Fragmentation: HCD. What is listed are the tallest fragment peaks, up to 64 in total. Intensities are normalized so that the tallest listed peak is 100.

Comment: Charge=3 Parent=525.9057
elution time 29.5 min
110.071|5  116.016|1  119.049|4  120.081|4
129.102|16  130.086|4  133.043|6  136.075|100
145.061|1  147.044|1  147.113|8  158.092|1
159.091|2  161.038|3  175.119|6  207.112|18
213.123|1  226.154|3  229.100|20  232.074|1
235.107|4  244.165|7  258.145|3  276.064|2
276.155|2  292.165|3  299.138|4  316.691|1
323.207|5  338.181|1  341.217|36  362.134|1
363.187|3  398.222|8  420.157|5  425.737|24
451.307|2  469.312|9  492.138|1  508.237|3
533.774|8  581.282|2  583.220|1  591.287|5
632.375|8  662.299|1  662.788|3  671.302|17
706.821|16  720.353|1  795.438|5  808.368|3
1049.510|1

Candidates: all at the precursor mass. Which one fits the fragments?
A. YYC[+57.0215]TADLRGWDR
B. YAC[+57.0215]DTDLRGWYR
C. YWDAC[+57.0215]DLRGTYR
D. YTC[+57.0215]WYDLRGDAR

The answer is B.

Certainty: very strong, 99%
Peak labels: 175.12 -> y1; 338.18 -> y2; 581.28 -> y4; 425.74 -> y6^2+; 533.77 -> y8^2+; 591.29 -> y9^2+; 671.30 -> y10^2+; 706.82 -> y11^2+; 235.11 -> b2; 158.09 -> y1-NH3; 720.35 -> y5-NH3; 1049.51 -> y8-NH3; 662.30 -> y10-H2O^2+; 662.79 -> y10-NH3^2+; 207.11 -> a2; 232.07 -> internal-AC[+57.0215]; 276.06 -> internal-C[+57.0215]D; 492.14 -> internal-C[+57.0215]DTD; 133.04 -> Imm-C(cam); 136.08 -> Imm-Y; 159.09 -> Imm-W